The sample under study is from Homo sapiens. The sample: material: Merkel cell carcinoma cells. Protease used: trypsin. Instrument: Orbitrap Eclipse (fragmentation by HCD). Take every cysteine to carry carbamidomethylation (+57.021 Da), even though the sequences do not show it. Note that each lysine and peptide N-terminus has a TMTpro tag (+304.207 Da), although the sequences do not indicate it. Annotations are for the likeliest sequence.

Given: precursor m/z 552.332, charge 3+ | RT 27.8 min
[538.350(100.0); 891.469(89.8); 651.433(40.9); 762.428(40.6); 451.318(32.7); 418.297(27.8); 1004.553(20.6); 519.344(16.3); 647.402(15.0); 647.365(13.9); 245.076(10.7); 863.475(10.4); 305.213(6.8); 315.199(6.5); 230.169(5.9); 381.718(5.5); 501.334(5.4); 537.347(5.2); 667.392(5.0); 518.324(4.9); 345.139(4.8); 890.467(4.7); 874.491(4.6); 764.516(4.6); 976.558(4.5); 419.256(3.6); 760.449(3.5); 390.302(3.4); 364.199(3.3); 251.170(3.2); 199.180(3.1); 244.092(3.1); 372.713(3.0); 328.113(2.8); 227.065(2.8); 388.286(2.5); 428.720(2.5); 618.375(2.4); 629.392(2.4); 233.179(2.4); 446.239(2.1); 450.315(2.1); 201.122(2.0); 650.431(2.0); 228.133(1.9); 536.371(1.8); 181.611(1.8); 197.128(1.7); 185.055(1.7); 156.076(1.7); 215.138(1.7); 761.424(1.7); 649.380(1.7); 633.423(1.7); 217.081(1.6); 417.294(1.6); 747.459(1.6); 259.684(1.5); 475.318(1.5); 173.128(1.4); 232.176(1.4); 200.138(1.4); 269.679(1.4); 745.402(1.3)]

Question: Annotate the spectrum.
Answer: 173.128 (internal IS-CO) | 201.122 (internal IS) | 217.081 (internal DE-CO) | 227.065 (internal DE-H2O) | 244.092 (internal QD) | 245.076 (internal DE) | 269.679 (y2^2) | 305.213 (intact tag) | 345.139 (internal TQD) | 390.302 (a1) | 418.297 (b1) | 451.318 (y1) | 501.334 (b2-H2O) | 519.344 (b2) | 538.350 (y2) | 629.392 (b3-H2O) | 633.423 (y3-H2O) | 647.402 (b3) | 651.433 (y3) | 745.402 (b4-NH3) | 762.428 (b4) | 764.516 (y4) | 863.475 (a5) | 891.469 (b5) | 976.558 (a6) | 1004.553 (b6)

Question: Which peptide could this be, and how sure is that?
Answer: LTQDEIISK
Posterior probability: 99%